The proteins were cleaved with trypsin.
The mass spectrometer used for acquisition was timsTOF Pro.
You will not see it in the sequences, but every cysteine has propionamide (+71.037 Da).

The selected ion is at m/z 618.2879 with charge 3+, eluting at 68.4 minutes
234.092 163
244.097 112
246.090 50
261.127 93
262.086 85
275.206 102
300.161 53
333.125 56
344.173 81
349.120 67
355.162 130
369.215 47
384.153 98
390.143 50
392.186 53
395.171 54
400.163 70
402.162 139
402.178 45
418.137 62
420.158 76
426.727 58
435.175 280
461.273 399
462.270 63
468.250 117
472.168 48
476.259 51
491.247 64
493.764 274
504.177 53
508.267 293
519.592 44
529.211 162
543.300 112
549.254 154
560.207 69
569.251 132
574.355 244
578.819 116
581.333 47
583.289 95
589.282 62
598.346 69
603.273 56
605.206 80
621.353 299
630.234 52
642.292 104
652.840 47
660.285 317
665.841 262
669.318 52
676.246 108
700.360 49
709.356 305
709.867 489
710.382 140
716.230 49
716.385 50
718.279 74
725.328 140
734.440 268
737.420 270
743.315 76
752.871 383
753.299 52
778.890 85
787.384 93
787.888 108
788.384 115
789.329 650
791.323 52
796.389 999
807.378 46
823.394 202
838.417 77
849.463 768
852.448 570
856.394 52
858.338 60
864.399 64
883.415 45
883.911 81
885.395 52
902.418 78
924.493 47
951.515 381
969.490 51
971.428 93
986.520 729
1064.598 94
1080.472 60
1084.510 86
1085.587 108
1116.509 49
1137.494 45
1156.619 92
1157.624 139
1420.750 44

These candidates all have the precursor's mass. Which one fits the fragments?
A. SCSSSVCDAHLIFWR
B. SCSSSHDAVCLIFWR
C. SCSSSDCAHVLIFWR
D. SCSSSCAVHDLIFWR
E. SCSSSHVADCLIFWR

D
b and y ion matches: 11 for A, 11 for B, 11 for C, 18 for D and 11 for E.

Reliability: high
Ion assignments: 508.27 y3 +FWR | 621.35 y4 +I | 734.44 y5 +L | 849.46 y6 +D | 986.52 y7 +H | 493.76 y7²⁺ | 1085.59 y8 +V | 543.30 y8²⁺ | 1156.62 y9 +A | 578.82 y9²⁺ | 665.84 y10²⁺ +C | 709.36 y11²⁺ +S | 752.87 y12²⁺ +S | 796.39 y13²⁺ +S | 883.42 y14²⁺ +C | 262.09 b2 +SC | 349.12 b3 +S | 560.21 b10²⁺ | 344.17 y2-NH3 | 491.25 y3-NH3 | 969.49 y7-NH3 | 700.36 y11-H2O²⁺ | 787.38 y13-H2O²⁺ | 418.14 b4-H2O | 234.09 a2 | 246.09 int. CA | 333.13 int. SCA | 420.16 int. SSCA | 787.89 y13-H2O²⁺+i | 788.38 y13-H2O²⁺+2i | 883.91 y14²⁺+i
Likely also present: LM[+15.9949]CPQEIVDYIADKK [z=3] - 261.13 b2 | 275.21 y2 | 435.18 b3 | 461.27 y4 | 574.36 y5 | 660.29 b5 | 737.42 y6 | 789.33 b6 | 852.45 y7 | 902.42 b7 | 951.52 y8 | 1064.60 y9 | 1116.51 b9